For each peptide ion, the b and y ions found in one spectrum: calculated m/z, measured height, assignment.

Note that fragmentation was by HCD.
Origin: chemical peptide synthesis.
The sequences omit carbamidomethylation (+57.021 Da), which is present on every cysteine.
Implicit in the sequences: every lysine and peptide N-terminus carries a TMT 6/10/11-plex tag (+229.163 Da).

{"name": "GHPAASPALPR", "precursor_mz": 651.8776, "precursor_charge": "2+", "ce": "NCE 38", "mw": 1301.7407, "mz_array": [1031.583, 1016.564, 918.500, 879.505, 782.452, 750.410, 711.415, 663.378, 640.378, 592.340, 553.346, 521.303, 516.295, 508.785, 459.753, 440.256, 424.251, 385.256, 375.708, 332.192, 287.192, 272.172, 175.119], "intensity_array": [7.0, 7.0, 8.0, 100.0, 7.0, 10.0, 8.0, 10.0, 6.0, 7.0, 9.0, 2.0, 2.0, 2.0, 18.0, 4.0, 66.0, 2.0, 11.0, 6.0, 35.0, 17.0, 10.0], "assignment": ["b9", "y10", "b8", "y9", "y8", "b6", "y7", "b5", "y6", "b4", "y5", "b3", "b9^2", "y10^2", "b8^2", "y9^2", "b2", "y3", "b6^2", "b5^2", "b1", "y2", "y1"]}

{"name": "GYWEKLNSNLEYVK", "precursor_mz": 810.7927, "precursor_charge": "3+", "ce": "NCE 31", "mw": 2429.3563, "mz_array": [1792.963, 1308.736, 1235.719, 1195.652, 1122.635, 1081.609, 1072.593, 1028.051, 994.577, 991.062, 978.517, 898.022, 896.985, 880.534, 833.501, 832.464, 775.922, 767.450, 765.377, 718.901, 675.385, 638.407, 636.334, 618.363, 561.821, 475.344, 450.255, 376.276, 287.192], "intensity_array": [2.6, 7.9, 5.3, 23.7, 5.3, 29.0, 13.2, 42.1, 18.4, 18.4, 50.0, 29.0, 100.0, 26.3, 36.8, 65.8, 73.7, 57.9, 26.3, 34.2, 52.6, 65.8, 7.9, 39.5, 29.0, 34.2, 15.8, 57.9, 7.9], "assignment": ["b11", "y9", "b6", "y8", "b5", "y7", "y13^2", "b13^2", "y6", "y12^2", "b12^2", "y11^2", "b11^2", "y5", "y10^2", "b10^2", "b9^2", "y4", "b4", "b8^2", "b7^2", "y3", "b3", "b6^2", "b5^2", "y2", "b2", "y1", "b1"]}

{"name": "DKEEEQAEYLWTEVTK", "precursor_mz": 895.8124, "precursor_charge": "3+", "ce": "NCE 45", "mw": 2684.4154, "mz_array": [1580.784, 1417.721, 1288.678, 1217.641, 1105.646, 1089.583, 992.561, 960.540, 831.498, 806.482, 790.896, 709.364, 705.434, 702.455, 644.843, 609.324, 576.392, 545.295, 480.774, 477.323, 416.252, 376.276, 351.731, 345.197], "intensity_array": [1.0, 7.0, 7.0, 13.0, 3.0, 17.0, 9.0, 11.0, 7.0, 25.0, 9.0, 59.0, 18.0, 6.0, 54.0, 100.0, 26.0, 51.0, 22.0, 55.0, 13.0, 50.0, 4.0, 19.0], "assignment": ["b9", "b8", "b7", "b6", "y7", "b5", "y6", "b4", "b3", "y5", "b9^2", "b8^2", "y4", "b2", "b7^2", "b6^2", "y3", "b5^2", "b4^2", "y2", "b3^2", "y1", "b2^2", "b1"]}

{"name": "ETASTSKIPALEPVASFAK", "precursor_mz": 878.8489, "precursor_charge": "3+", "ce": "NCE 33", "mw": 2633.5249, "mz_array": [1686.968, 1557.925, 1471.872, 1444.841, 1358.788, 1276.751, 1261.735, 1190.698, 1163.667, 1138.667, 1088.143, 1077.614, 1052.625, 1021.083, 1009.109, 977.567, 958.585, 948.572, 942.048, 892.514, 851.519, 843.988, 806.409, 779.466, 752.450, 722.924, 719.377, 687.406, 681.413, 679.898, 638.879, 618.330, 594.381, 582.337, 531.298, 474.789, 460.260, 447.313, 376.276, 359.213], "intensity_array": [3.0, 2.0, 2.0, 2.0, 31.0, 12.0, 4.0, 8.0, 16.0, 2.0, 1.0, 14.0, 2.0, 2.0, 1.0, 4.0, 2.0, 71.0, 5.0, 8.0, 8.0, 44.0, 8.0, 27.0, 39.0, 48.0, 9.0, 9.0, 35.0, 1.0, 85.0, 10.0, 19.0, 100.0, 11.0, 3.0, 12.0, 31.0, 37.0, 24.0], "assignment": ["b12", "b11", "y12", "b10", "y11", "b8", "y10", "y9", "b7", "y18^2", "y17^2", "y8", "y16^2", "b16^2", "y15^2", "b15^2", "y14^2", "y7", "b14^2", "b13^2", "y6", "b12^2", "b6", "b11^2", "y5", "b10^2", "b5", "b9^2", "y4", "y11^2", "b8^2", "b4", "y3", "b7^2", "b3", "y7^2", "b2", "y2", "y1", "b1"]}

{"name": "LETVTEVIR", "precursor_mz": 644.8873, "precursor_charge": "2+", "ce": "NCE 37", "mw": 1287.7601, "mz_array": [1114.656, 1001.572, 946.520, 902.503, 817.478, 773.461, 716.430, 672.413, 617.362, 573.345, 516.314, 472.297, 387.271, 343.254, 288.203, 175.119], "intensity_array": [14.0, 32.0, 31.0, 75.0, 27.0, 28.0, 9.0, 35.0, 10.0, 31.0, 6.0, 33.0, 34.0, 31.0, 9.0, 100.0], "assignment": ["b8", "b7", "y8", "b6", "y7", "b5", "y6", "b4", "y5", "b3", "y4", "b2", "y3", "b1", "y2", "y1"]}

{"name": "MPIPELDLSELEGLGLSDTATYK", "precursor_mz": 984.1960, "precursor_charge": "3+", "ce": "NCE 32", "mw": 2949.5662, "mz_array": [1653.861, 1596.839, 1483.784, 1467.797, 1354.713, 1297.720, 1225.670, 1184.636, 1138.638, 1127.615, 1025.554, 1014.531, 927.498, 910.527, 812.472, 797.443, 711.424, 640.387, 571.348, 539.339, 376.276, 361.211], "intensity_array": [5.0, 13.0, 8.0, 11.0, 52.0, 9.0, 16.0, 68.0, 36.0, 22.0, 47.0, 82.0, 38.0, 26.0, 27.0, 24.0, 27.0, 47.0, 100.0, 43.0, 59.0, 20.0], "assignment": ["b13", "b12", "y12", "b11", "b10", "y10", "b9", "y9", "b8", "y8", "b7", "y7", "y6", "b6", "y5", "b5", "y4", "y3", "b3", "y2", "y1", "b1"]}

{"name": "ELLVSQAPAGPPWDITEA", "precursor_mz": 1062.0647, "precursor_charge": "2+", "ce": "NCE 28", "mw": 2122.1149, "mz_array": [1224.589, 1195.688, 1153.552, 1138.667, 1067.630, 985.463, 970.577, 928.441, 899.540, 831.388, 771.481, 684.449, 585.381, 472.297, 359.213, 320.145], "intensity_array": [8.0, 44.0, 33.0, 28.0, 3.0, 15.0, 100.0, 32.0, 26.0, 5.0, 8.0, 24.0, 14.0, 5.0, 4.0, 4.0], "assignment": ["y12", "b10", "y11", "b9", "b8", "y9", "b7", "y8", "b6", "y7", "b5", "b4", "b3", "b2", "b1", "y3"]}

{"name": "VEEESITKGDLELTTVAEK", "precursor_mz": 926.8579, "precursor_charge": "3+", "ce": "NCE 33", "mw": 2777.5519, "mz_array": [1232.730, 1225.667, 1137.628, 1102.109, 1096.625, 1002.051, 990.603, 951.527, 932.046, 894.985, 877.519, 830.464, 776.472, 773.922, 716.366, 687.898, 675.424, 587.324, 576.355, 505.318, 458.281, 376.276, 329.239], "intensity_array": [18.8, 12.5, 6.2, 6.2, 6.2, 12.5, 18.8, 25.0, 6.2, 75.0, 31.2, 12.5, 18.8, 100.0, 18.8, 18.8, 18.8, 12.5, 37.5, 18.8, 12.5, 43.8, 18.8], "assignment": ["y9", "y18^2", "b17^2", "b16^2", "y16^2", "b14^2", "y7", "b13^2", "y13^2", "b12^2", "y6", "b11^2", "y5", "b10^2", "b4", "b8^2", "y4", "b3", "y3", "y2", "b2", "y1", "b1"]}

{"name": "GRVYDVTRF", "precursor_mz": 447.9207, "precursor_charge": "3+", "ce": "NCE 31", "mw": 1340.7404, "mz_array": [899.462, 820.451, 800.394, 637.330, 528.285, 522.303, 510.787, 460.264, 423.235, 410.729, 353.216, 322.187, 287.192, 271.684, 222.150, 166.086], "intensity_array": [7.0, 2.0, 18.0, 48.0, 1.0, 60.0, 22.0, 17.0, 21.0, 100.0, 3.0, 4.0, 1.0, 1.0, 18.0, 9.0], "assignment": ["y7", "b5", "y6", "y5", "y8^2", "y4", "b7^2", "b6^2", "y3", "b5^2", "b4^2", "y2", "b1", "b3^2", "b2^2", "y1"]}

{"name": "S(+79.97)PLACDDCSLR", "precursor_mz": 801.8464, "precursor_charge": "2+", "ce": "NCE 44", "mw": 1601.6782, "mz_array": [1206.524, 1109.471, 996.387, 925.350, 765.320, 678.343, 650.293, 607.305, 535.266, 397.169, 375.235, 288.203, 175.119], "intensity_array": [13.0, 6.0, 13.0, 8.0, 5.0, 3.0, 42.0, 10.0, 100.0, 30.0, 12.0, 19.0, 91.0], "assignment": ["y10", "y9", "y8", "y7", "y6", "b4", "y5", "b3", "y4", "b1", "y3", "y2", "y1"]}

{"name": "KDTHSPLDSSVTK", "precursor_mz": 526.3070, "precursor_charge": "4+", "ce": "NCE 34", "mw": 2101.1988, "mz_array": [865.483, 750.456, 720.398, 702.455, 676.882, 663.424, 619.369, 576.392, 562.827, 514.300, 509.612, 480.601, 477.323, 470.784, 451.591, 413.248, 402.255, 376.276, 375.554, 351.731, 343.203, 314.192, 239.165], "intensity_array": [5.0, 7.0, 4.0, 4.0, 21.0, 7.0, 11.0, 15.0, 4.0, 50.0, 3.0, 5.0, 100.0, 22.0, 28.0, 6.0, 4.0, 47.0, 11.0, 14.0, 9.0, 3.0, 3.0], "assignment": ["y6", "y5", "b9^2", "b2", "b8^2", "y4", "b7^2", "y3", "b6^2", "b5^2", "b10^3", "b9^3", "y2", "b4^2", "b8^3", "b7^3", "b3^2", "y1", "b6^3", "b2^2", "b5^3", "b4^3", "y2^2"]}

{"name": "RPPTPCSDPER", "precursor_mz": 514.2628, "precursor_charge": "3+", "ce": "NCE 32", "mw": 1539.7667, "mz_array": [860.357, 763.304, 683.835, 603.273, 570.787, 469.758, 430.682, 401.214, 341.216, 175.119], "intensity_array": [5.0, 1.0, 11.0, 1.0, 100.0, 1.0, 2.0, 53.0, 1.0, 12.0], "assignment": ["y7", "y6", "b10^2", "y5", "b8^2", "b6^2", "y7^2", "y3", "b4^2", "y1"]}